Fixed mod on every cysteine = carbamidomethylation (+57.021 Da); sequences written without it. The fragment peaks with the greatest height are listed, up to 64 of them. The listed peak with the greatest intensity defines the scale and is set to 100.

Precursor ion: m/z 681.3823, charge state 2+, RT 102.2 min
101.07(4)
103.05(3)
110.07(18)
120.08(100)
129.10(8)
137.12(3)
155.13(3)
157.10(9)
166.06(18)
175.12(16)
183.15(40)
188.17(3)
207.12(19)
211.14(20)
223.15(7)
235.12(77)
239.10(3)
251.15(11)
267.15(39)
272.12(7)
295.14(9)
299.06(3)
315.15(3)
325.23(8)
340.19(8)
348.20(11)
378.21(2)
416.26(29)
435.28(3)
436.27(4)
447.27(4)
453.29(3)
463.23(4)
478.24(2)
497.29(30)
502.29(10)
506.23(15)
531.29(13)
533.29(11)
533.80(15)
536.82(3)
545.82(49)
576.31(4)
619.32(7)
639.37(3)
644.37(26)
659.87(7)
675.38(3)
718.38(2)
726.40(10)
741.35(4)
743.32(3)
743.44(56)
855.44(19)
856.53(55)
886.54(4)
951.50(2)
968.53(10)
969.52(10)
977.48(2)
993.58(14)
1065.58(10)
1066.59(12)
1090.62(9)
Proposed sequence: [Carbamyl]-LDPHLVLDQLR
ID confidence: 0.99
Other possibilities: none found
PTMs: carbamylation on the N-terminus | Theoretical neutral mass: 1360.7463 Da | Precursor error: +2.8 ppm | Explained intensity: 56% | Neutral mass: 1360.750 Da | Order not fixed by the main ion series: Q9-L10
Matched peaks:
* 235.12 = int PH
* 743.44 = y(6)
* 856.53 = y(7)
* 545.82 = y(9)++
* 497.29 = y(8)++
* 416.26 = y(3)
* 644.37 = y(5)
* 207.12 = int PH-CO
* 110.07 = immonium H
* 175.12 = y(1)
* 506.23 = b(4)
* 993.58 = y(8)
* 531.29 = y(4)
* 251.15 = int HL
* 348.20 = int PHL
* 726.40 = y(6)-NH3
* 157.10 = b(1)
* 1090.62 = y(9)
* 129.10 = a(1)
* 223.15 = int HL-CO
* 619.32 = b(5)
* 272.12 = b(2)
* 463.23 = int DPHL
* 447.27 = int PHLV
* 101.07 = immonium Q
* 675.38 = int PHLVLD
* 536.82 = y(9)-H2O++
* 478.24 = a(4)
* 718.38 = b(6)

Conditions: The specimen is from Homo sapiens. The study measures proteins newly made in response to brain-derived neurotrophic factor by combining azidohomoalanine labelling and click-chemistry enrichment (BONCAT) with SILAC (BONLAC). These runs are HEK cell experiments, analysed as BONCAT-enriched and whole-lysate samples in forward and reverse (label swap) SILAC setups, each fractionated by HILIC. Conditions of this sample: material: cultured cells; fraction: HILIC fraction 9. The protein sample was treated with trypsin for digestion. Precursors were fragmented using HCD.